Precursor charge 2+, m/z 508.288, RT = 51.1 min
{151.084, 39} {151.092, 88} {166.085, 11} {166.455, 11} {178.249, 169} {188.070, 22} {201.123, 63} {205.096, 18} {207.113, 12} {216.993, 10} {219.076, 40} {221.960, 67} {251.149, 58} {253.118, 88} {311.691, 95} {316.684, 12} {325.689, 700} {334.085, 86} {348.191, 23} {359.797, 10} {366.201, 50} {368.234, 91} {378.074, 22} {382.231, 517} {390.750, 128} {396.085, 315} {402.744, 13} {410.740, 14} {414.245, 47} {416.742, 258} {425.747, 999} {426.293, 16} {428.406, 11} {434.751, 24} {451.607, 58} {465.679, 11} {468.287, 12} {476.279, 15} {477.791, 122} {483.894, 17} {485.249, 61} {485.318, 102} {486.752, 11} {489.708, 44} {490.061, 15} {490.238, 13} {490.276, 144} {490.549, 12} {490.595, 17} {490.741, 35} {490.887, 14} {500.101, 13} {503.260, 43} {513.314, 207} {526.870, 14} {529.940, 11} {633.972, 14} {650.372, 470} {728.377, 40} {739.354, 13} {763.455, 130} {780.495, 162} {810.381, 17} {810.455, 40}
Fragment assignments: 166.085 y1 +F, 253.118 y2 +S, 366.201 y3 +L, 503.260 y4 +H, 414.245 b4, 513.314 b5 +V, 650.372 b6 +H, 325.689 b6^2+, 763.455 b7 +L, 382.231 b7^2+, 425.747 b8^2+ +S, 348.191 y3-H2O, 485.249 y4-H2O, 316.684 b6-H2O^2+, 416.742 b8-H2O^2+, 485.318 a5, 201.123 internal SL, 251.149 internal HL
Assignment: RSLGVHLSF
How sure: near certain, 99%
Chemical formula: C46H74N14O12; Matched intensity: 64%; Bond coverage: 5 of 8; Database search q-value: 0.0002; Order not fixed by the main ion series: R1-G4

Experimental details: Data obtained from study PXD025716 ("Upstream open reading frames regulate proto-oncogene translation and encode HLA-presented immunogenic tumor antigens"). Taxonomy: Homo sapiens. Experimental condition: material: CD34-enriched hematopoietic progenitor cells from mobilized blood; clinical group: benign (no hematological malignancy); extract: HLA class I peptides (W6/32 immunoaffinity); method: nano-LC-MS/MS, Orbitrap Fusion Lumos, CID, positive. Protease digestion: not performed. Peptides were fragmented with CID.